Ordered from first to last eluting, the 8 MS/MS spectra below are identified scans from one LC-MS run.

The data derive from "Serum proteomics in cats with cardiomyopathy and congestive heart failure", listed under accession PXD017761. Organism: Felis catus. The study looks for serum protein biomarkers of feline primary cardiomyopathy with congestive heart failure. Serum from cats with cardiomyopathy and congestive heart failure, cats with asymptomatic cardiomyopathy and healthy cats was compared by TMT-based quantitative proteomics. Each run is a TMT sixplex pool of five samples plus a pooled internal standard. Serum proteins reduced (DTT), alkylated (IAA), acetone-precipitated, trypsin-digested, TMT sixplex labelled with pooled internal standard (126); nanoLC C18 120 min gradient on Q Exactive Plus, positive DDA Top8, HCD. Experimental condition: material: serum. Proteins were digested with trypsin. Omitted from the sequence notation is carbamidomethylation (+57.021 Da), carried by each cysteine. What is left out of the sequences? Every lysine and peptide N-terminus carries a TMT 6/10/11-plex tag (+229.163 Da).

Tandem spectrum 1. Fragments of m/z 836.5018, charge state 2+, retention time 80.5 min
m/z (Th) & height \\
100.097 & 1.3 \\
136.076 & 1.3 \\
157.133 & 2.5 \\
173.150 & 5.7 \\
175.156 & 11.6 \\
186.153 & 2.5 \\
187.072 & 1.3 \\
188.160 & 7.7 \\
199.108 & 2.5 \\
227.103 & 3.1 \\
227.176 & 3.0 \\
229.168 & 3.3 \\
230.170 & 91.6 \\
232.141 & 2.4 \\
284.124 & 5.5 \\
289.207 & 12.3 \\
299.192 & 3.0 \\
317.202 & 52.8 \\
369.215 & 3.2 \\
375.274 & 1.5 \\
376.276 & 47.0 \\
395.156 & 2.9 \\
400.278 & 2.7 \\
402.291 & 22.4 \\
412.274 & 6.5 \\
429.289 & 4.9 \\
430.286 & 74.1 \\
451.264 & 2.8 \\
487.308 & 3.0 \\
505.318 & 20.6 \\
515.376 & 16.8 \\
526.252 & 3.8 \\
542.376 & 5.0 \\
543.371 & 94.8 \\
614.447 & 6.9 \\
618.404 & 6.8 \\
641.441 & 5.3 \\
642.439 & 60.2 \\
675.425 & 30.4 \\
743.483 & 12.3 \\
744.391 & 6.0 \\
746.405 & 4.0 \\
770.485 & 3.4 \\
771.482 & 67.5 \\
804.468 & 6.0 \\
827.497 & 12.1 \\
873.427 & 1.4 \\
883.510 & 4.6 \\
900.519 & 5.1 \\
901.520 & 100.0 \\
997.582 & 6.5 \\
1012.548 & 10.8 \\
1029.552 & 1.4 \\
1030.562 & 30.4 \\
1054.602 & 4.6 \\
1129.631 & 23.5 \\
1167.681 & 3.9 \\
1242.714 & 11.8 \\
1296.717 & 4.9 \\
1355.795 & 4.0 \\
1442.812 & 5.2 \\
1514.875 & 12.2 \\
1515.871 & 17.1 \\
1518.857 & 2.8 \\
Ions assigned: 187.072: internal EG | 199.108: internal EP-CO | 227.103: internal EP | 227.176: internal LL | 230.170: cleaved tag | 284.124: internal PEG | 289.207: a1 | 317.202: b1 | 376.276: y1 | 402.291: a2 | 412.274: b2-H2O | 430.286: b2 | 451.264: y6++ | 487.308: y2-H2O | 505.318: y2 | 515.376: a3 | 526.252: internal PEGLE | 543.371: b3 | 614.447: a4 | 618.404: y3 | 642.439: b4 | 675.425: y4 | 743.483: a5 | 771.482: b5 | 804.468: y5 | 827.497: precursor-H2O++ | 883.510: y6-H2O | 901.520: y6 | 997.582: b7 | 1012.548: y7-H2O | 1030.562: y7 | 1054.602: b8 | 1129.631: y8 | 1167.681: b9 | 1242.714: y9 | 1296.717: b10 | 1355.795: y10
Matches:
#1 SLLVEPEGLEK - almost certain
Monoisotopic mass: 1670.9860 Da | Error: +1.8 ppm | Backbone bonds with an ion: 10 of 10 | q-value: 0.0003

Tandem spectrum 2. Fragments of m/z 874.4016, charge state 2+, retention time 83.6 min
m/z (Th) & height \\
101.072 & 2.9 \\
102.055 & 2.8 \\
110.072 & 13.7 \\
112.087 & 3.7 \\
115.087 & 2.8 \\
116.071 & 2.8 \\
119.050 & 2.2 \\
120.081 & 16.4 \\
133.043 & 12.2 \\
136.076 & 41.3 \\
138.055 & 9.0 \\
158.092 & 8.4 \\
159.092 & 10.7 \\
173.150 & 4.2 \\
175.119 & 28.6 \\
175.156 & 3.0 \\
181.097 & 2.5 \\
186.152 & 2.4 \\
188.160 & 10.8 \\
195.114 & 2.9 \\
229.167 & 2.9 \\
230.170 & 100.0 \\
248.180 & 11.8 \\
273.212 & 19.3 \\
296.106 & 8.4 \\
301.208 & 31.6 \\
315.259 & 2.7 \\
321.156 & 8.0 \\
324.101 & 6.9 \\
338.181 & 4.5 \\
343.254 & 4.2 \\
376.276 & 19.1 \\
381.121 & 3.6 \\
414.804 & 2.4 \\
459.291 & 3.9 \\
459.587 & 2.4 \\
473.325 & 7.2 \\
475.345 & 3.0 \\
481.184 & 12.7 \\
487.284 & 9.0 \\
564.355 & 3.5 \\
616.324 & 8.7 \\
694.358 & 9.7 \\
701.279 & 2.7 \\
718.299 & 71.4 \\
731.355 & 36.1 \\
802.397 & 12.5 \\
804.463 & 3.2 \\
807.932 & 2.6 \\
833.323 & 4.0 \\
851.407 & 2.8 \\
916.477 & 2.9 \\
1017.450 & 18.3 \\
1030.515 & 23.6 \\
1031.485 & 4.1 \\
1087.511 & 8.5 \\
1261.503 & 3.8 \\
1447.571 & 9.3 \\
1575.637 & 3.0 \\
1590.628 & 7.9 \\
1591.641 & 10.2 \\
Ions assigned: 102.055: imm E | 112.087: imm R-NH3 | 133.043: imm C(cam) | 136.076: imm Y | 158.092: y1-NH3 | 159.092: imm W | 175.119: y1 | 230.170: cleaved tag | 273.212: a1 | 296.106: internal YC-CO | 301.208: b1 | 321.156: y2-NH3 | 324.101: internal YC | 338.181: y2 | 381.121: internal GYC | 459.291: a2 | 481.184: y3-NH3 | 487.284: b2 | 616.324: b3 | 701.279: y5-NH3 | 718.299: y5 | 731.355: b4 | 802.397: b5 | 833.323: y6 | 1017.450: y8 | 1030.515: b7 | 1087.511: b8 | 1261.503: y10 | 1447.571: y11
Matches:
#1 AWEDALDGYCYR - almost certain
Monoisotopic mass: 1746.7875 Da | Error: +0.7 ppm | Backbone bonds with an ion: 10 of 11 | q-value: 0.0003

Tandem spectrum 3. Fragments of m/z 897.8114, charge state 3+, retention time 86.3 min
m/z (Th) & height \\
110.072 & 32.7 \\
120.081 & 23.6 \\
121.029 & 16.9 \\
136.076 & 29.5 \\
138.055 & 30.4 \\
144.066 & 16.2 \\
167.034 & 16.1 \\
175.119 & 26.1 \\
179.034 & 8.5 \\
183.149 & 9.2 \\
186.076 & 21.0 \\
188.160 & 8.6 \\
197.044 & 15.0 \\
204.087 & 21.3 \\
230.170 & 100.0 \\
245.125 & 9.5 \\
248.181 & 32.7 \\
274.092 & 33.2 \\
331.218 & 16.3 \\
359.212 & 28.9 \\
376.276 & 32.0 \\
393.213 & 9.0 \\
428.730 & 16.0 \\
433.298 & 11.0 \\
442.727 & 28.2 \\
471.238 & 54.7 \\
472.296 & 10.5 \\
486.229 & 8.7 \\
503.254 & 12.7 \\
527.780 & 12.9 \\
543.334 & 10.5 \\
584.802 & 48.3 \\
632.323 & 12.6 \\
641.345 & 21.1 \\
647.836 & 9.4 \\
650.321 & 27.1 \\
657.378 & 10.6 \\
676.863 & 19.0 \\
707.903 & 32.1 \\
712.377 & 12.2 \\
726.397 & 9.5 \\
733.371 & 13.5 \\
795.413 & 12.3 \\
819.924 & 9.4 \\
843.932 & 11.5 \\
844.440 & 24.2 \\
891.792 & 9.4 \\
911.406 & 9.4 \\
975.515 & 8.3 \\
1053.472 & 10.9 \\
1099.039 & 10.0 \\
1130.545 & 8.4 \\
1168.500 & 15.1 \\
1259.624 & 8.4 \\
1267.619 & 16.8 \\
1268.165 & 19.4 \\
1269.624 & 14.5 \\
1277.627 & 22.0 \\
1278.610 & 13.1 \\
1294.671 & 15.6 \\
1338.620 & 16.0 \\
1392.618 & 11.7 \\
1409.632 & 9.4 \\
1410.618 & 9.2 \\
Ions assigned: 120.081: imm F | 136.076: imm Y | 175.119: y1 | 230.170: cleaved tag | 245.125: y2-NH3 | 331.218: a1 | 359.212: b1 | 472.296: b2 | 543.334: b3 | 657.378: b4 | 707.903: b9++ | 891.792: precursor-H2O+++ | 1130.545: y10 | 1259.624: y11-H2O | 1277.627: y11
Matches:
#1 ELANLGKDDFTSLSMVSYSR - highly likely
Monoisotopic mass: 2690.3991 Da | Error: +4.9 ppm | Backbone bonds with an ion: 7 of 19 | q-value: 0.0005

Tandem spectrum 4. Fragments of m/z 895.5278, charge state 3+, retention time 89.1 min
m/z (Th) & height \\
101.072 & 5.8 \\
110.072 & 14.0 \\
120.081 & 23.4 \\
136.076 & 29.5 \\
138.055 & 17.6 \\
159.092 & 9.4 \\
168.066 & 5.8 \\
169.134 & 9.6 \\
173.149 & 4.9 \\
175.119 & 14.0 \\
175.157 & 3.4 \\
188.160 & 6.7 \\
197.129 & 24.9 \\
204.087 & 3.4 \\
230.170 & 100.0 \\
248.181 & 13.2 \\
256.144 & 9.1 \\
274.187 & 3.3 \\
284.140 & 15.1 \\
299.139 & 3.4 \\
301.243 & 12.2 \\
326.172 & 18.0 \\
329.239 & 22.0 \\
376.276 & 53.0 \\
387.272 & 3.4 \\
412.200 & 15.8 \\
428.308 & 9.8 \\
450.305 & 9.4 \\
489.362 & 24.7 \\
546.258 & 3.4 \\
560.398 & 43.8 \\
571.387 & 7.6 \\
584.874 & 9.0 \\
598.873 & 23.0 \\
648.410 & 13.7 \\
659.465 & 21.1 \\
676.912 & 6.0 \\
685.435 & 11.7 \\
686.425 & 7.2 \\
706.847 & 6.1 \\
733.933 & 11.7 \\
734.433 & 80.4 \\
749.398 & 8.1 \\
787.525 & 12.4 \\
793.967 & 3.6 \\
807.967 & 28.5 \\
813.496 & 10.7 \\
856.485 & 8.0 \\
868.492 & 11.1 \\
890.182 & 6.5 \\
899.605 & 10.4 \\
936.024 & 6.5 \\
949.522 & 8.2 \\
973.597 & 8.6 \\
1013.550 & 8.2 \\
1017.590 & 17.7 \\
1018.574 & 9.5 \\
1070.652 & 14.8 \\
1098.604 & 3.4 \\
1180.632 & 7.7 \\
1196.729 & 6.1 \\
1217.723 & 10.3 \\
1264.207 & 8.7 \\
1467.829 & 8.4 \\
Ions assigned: 101.072: imm Q | 120.081: imm F | 159.092: imm W | 230.170: cleaved tag | 256.144: internal PW-CO | 284.140: internal PW | 301.243: a1 | 329.239: b1 | 376.276: y1 | 412.200: internal PWQ | 428.308: b2 | 450.305: b5++ | 489.362: y2 | 560.398: y3 | 598.873: b8++ | 648.410: b9++ | 659.465: y4 | 676.912: b10++ | 734.433: b11++ | 787.525: y5 | 807.967: b12++ | 856.485: b13++ | 899.605: b5 | 949.522: b14++ | 973.597: y6 | 1013.550: b15++ | 1070.652: y7 | 1098.604: b17++ | 1196.729: b8 | 1217.723: y8 | 1467.829: b11
Matches:
#1 VVGGKPAEVGDFPWQVAIK - almost certain
Monoisotopic mass: 2683.5670 Da | Error: -2.0 ppm | Backbone bonds with an ion: 14 of 18 | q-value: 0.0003

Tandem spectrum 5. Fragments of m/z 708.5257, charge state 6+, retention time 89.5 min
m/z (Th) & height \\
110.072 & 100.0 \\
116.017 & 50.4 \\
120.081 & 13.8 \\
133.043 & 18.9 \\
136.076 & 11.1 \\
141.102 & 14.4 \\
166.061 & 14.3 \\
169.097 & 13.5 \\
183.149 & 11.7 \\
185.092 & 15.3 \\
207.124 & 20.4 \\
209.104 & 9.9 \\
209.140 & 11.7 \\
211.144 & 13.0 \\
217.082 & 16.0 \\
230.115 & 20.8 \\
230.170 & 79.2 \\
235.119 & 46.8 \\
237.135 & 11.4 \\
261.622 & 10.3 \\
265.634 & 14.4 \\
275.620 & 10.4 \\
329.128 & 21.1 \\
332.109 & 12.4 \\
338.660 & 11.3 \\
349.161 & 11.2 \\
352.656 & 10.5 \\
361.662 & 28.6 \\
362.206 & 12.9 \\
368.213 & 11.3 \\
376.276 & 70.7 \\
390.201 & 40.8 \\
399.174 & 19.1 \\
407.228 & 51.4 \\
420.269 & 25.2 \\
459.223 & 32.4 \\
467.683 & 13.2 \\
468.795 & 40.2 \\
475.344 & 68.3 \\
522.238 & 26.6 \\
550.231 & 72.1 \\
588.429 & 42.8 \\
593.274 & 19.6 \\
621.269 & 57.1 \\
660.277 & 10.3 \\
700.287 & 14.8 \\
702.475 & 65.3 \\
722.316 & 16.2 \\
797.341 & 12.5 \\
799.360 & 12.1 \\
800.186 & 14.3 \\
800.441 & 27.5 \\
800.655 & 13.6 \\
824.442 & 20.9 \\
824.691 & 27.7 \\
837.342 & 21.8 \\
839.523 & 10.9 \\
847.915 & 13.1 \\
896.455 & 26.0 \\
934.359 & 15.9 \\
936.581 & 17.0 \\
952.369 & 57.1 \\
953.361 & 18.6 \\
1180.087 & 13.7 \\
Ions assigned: 110.072: imm H | 120.081: imm F | 133.043: imm C(cam) | 136.076: imm Y | 141.102: internal PA-CO | 169.097: internal PA | 183.149: internal PL-CO | 207.124: internal PH-CO | 209.104: internal AH | 209.140: internal HV-CO | 211.144: internal PL | 217.082: internal TD | 230.170: cleaved tag | 235.119: internal PH | 237.135: internal HV | 329.128: internal PAC | 332.109: internal TDD | 349.161: internal PHN | 362.206: a1 | 376.276: y1 | 390.201: b1 | 420.269: y5++ | 468.795: y6++ | 475.344: y2 | 522.238: a2 | 550.231: b2 | 588.429: y3 | 593.274: a3 | 621.269: b3 | 660.277: internal PPACYA | 700.287: internal PACYAH | 702.475: y4 | 722.316: b4 | 837.342: b5 | 839.523: y5 | 934.359: b6-H2O | 936.581: y6 | 952.369: b6
Matches:
#1 CCATDDPPACYAHVFDEFKPLVEEPHNLVK - highly likely
Monoisotopic mass: 4245.0942 Da | Error: +3.8 ppm | Backbone bonds with an ion: 12 of 29 | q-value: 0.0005

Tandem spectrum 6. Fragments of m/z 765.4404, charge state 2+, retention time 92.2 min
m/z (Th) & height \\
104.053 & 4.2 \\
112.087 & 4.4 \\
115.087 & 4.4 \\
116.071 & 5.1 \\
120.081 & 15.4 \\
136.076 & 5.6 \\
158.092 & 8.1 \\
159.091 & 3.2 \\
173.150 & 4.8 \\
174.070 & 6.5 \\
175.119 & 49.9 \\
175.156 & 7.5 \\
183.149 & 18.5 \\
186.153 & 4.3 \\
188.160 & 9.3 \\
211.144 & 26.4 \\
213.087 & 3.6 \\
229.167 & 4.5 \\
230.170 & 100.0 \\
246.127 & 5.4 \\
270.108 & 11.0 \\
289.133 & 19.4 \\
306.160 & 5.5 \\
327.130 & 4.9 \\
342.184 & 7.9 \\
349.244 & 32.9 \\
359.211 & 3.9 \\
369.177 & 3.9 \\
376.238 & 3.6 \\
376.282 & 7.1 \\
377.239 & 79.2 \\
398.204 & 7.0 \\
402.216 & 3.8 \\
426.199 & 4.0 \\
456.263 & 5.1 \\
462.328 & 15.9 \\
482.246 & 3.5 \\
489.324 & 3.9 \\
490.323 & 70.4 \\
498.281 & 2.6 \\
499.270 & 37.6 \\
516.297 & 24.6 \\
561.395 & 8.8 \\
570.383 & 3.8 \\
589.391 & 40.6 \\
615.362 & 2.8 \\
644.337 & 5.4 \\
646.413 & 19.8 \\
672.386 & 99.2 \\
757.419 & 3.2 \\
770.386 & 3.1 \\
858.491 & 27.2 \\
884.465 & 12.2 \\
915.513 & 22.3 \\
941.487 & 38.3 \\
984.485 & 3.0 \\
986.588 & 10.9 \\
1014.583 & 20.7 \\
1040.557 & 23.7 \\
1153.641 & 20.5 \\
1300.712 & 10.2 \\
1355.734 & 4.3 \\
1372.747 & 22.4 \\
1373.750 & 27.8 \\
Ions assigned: 104.053: imm M | 112.087: imm R-NH3 | 120.081: imm F | 158.092: y1-NH3 | 175.119: y1 | 183.149: internal PL-CO | 211.144: internal PL | 213.087: internal PD | 230.170: cleaved tag | 270.108: internal GPD | 289.133: y2-NH3 | 306.160: y2 | 327.130: internal GPDG | 342.184: internal PLM | 349.244: a1 | 369.177: internal VGPD | 377.239: b1 | 402.216: y3-NH3 | 462.328: a2 | 490.323: b2 | 499.270: y4-NH3 | 516.297: y4 | 561.395: a3 | 589.391: b3 | 615.362: y5 | 646.413: b4 | 672.386: y6 | 770.386: y7-NH3 | 858.491: b6 | 884.465: y8 | 915.513: b7 | 941.487: y9 | 986.588: a8 | 1014.583: b8 | 1040.557: y10 | 1153.641: y11
Matches:
#1 FLVGPDGVPLMR - almost certain
Monoisotopic mass: 1528.8639 Da | Error: +1.6 ppm | Backbone bonds with an ion: 9 of 11 | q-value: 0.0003

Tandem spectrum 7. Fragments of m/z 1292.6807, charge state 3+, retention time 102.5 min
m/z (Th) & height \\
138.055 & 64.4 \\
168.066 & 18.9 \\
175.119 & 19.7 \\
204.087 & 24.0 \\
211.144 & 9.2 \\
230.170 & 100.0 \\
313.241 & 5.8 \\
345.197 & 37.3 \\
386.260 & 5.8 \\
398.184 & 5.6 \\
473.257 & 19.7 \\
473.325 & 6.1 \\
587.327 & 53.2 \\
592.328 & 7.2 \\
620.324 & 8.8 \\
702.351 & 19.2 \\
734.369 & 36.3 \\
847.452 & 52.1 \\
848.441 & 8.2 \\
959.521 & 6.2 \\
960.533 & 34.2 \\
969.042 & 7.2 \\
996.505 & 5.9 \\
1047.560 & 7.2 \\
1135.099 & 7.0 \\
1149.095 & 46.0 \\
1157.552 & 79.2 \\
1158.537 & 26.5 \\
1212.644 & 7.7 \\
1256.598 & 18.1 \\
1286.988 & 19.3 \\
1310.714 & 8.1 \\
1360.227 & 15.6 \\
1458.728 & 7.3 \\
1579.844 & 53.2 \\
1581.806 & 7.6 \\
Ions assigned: 175.119: y1 | 211.144: internal PL | 230.170: cleaved tag | 345.197: b1 | 473.257: b2 | 587.327: y5 | 592.328: a3 | 620.324: b3 | 702.351: y6 | 734.369: b4 | 847.452: b5 | 960.533: b6 | 969.042: y16++ | 1047.560: b7 | 1149.095: b16++ | 1157.552: y11 | 1256.598: y12 | 1286.988: precursor-NH3+++ | 1310.714: b19++ | 1360.227: b20++ | 1458.728: y25++ | 1579.844: y15
Matches:
#1 DQFNLISFSGDATQWKPLLVPASAEDVNQAR - highly likely
Monoisotopic mass: 3875.0259 Da | Error: -1.5 ppm | Backbone bonds with an ion: 14 of 30 | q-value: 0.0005

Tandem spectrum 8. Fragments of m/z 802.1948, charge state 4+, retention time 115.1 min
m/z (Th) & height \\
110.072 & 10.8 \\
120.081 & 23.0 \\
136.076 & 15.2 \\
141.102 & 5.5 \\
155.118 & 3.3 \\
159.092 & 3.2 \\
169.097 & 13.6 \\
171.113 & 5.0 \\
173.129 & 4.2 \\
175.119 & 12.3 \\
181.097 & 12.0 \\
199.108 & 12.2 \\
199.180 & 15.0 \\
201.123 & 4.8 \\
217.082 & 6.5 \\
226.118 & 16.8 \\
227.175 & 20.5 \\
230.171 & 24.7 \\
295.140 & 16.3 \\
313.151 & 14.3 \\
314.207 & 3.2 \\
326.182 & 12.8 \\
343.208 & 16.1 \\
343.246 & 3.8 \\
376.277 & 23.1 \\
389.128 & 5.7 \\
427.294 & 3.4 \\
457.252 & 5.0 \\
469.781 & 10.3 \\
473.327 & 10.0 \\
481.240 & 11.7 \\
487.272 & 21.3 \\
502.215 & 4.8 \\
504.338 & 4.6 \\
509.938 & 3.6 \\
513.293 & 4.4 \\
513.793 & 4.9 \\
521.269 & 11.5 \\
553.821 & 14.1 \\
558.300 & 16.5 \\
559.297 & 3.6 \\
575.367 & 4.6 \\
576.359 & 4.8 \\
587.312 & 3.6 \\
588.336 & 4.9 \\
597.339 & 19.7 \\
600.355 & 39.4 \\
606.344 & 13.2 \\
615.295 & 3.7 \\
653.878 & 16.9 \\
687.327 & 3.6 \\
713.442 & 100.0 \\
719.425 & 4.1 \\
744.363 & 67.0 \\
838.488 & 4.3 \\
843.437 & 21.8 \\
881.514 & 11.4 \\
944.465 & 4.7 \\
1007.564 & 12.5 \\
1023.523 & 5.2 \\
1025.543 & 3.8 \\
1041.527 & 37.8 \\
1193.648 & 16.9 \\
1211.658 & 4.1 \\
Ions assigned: 141.102: internal PA-CO | 169.097: internal PA | 171.113: internal PT-CO | 173.129: internal SL-CO | 175.119: y1 | 181.097: internal PT-H2O | 199.108: internal PT | 199.180: internal LL-CO | 201.123: internal SL | 217.082: internal TD | 226.118: internal PAG | 227.175: internal LL | 230.171: cleaved tag | 295.140: internal TNP-H2O | 313.151: internal TNP | 314.207: internal SLI | 326.182: y3-NH3 | 343.208: y3 | 389.128: internal TDGD | 427.294: internal SLII | 457.252: y4 | 487.272: b2 | 521.269: y10++ | 558.300: y5 | 600.355: b3 | 713.442: b4 | 744.363: y7 | 843.437: y8 | 1007.564: b8-H2O | 1023.523: y10-H2O | 1041.527: y10
Matches:
#1 QELLPAGSVSLIILLTDGDPTVGETNPAR - highly likely
Monoisotopic mass: 3204.7445 Da | Error: +1.8 ppm | Backbone bonds with an ion: 10 of 28 | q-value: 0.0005